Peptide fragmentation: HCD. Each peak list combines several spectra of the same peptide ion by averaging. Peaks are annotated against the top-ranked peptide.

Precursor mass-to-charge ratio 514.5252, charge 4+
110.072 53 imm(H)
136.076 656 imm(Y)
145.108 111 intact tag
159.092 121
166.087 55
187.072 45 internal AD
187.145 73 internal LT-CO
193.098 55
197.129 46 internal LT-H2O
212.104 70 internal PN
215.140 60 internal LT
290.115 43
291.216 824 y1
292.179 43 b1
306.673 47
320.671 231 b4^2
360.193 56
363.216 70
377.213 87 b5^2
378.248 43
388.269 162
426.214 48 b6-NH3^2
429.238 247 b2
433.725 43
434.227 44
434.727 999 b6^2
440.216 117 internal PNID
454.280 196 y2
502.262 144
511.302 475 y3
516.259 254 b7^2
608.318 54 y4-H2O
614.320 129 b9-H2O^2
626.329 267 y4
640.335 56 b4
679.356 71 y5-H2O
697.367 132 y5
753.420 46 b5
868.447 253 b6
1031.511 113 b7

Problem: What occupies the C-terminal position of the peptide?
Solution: Lysine, symbol K.

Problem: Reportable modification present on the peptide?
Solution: Yes. Mods: an iTRAQ 4-plex tag on the N-terminus and an iTRAQ 4-plex tag on K15.

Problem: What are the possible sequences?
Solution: (+144.10)-FHPNIDYLTLADGYK(+144.10) (confidence 99%)

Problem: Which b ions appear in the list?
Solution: b1, b2, b4, b5, b6 and b7.

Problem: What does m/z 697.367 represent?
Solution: The ion y5 accounts for m/z 697.367: the last 5 residues (ADGYK), charge 1+.

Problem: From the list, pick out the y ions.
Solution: y1, y2, y3, y4 and y5.